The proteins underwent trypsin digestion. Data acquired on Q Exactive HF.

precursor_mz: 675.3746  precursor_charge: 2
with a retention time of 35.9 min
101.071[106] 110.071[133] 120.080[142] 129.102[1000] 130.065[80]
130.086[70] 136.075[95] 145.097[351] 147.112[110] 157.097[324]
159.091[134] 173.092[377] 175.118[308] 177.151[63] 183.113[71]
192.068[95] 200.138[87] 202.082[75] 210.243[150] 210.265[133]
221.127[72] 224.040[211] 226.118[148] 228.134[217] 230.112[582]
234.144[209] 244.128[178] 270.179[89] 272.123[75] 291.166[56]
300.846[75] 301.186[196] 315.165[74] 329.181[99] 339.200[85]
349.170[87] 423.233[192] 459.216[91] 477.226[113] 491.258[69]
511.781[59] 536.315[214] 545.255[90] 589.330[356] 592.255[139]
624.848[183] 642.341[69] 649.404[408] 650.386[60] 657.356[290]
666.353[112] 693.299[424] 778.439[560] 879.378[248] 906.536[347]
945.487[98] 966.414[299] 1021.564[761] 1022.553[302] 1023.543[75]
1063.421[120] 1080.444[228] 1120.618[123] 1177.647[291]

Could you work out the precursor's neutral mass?
1348.735 Da, which is the difference m/z − 1.00728 multiplied by 2.

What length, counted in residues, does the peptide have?
Residues: 12.

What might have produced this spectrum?
TAGVDKEILTFR, very high, 99%

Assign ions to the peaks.
immonium F (120.080) | GV-CO internal (129.102) | a(2) (145.097) | GV internal (157.097) | b(2) (173.092) | y(1) (175.118) | AGV internal (228.134) | b(3) (230.112) | DK internal (244.128) | GVD internal (272.123) | a(4) (301.186) | b(4) (329.181) | y(3) (423.233) | y(4) (536.315) | y(10)^2 (589.330) | y(11)^2 (624.848) | y(5) (649.404) | y(6) (778.439) | y(7) (906.536) | y(8) (1021.564) | y(10) (1177.647)

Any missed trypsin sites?
1 altogether: after K6.

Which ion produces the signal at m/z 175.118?
m/z 175.118, ion y(1), the last residue (R), charge 1+.

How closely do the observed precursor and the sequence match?
We calculate m/z 675.3748, so the error is -0.3 ppm.